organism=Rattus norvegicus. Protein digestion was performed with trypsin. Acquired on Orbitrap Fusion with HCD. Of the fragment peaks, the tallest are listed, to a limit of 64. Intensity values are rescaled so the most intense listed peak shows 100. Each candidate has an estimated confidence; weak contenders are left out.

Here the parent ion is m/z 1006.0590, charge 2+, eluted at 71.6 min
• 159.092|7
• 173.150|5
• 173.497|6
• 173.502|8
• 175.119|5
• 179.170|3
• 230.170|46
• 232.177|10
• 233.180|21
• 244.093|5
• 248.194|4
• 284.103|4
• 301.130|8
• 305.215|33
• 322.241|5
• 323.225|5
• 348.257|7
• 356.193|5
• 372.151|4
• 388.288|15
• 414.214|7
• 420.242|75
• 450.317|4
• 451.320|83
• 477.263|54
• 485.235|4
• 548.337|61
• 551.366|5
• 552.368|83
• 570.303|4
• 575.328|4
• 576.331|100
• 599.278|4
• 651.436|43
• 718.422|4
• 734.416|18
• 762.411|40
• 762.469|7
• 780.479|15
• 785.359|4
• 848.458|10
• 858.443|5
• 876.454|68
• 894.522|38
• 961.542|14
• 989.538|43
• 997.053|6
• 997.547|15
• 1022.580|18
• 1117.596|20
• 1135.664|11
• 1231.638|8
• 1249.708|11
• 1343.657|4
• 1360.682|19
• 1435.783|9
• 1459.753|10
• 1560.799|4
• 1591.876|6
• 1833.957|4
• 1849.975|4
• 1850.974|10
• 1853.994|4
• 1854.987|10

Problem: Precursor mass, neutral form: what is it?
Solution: M = (m/z − 1.00728) × 2 = 2010.103 Da.

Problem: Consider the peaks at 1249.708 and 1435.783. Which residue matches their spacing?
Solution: A residue mass of 186.079, that of tryptophan (W), matches the observed gap of 186.075.

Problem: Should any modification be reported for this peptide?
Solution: Yes - a TMTpro tag on the N-terminus and a TMTpro tag on K12.

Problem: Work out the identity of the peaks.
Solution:
451.32 → y1
552.37 → y2
651.44 → y3
780.48 → y4
894.52 → y5
1022.58 → y6
1135.66 → y7
1249.71 → y8
1435.78 → y9
1591.88 → y11
420.24 → b1
477.26 → b2
576.33 → b3
762.41 → b4
876.45 → b5
989.54 → b6
1117.60 → b7
1231.64 → b8
1360.68 → b9
1459.75 → b10
1560.80 → b11
762.47 → y4-H2O
858.44 → b5-H2O
1343.66 → b9-NH3
548.34 → a3
734.42 → a4
848.46 → a5
961.54 → a6
997.05 → precursor-H2O++
997.55 → precursor-NH3++
244.09 → internal-NE
301.13 → internal-WN
356.19 → internal-NLQ
372.15 → internal-QNE
414.21 → internal-WNL
485.24 → internal-LQNE
159.09 → immonium W
305.22 → intact tag

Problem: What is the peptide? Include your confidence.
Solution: [TMTpro]-DGVWNLQNEVTK[TMTpro] (confidence 0.99)

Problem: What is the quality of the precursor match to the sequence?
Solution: Since the calculated m/z is 1006.0588, the error works out to +0.2 ppm.

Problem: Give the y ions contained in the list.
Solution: y1, y2, y3, y4, y5, y6, y7, y8, y9 and y11.

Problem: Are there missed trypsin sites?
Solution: No missed sites.

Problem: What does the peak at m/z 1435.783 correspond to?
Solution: The identity of the m/z 1435.783 peak is y9: the last 9 residues (WNLQNEVTK), charge 1+.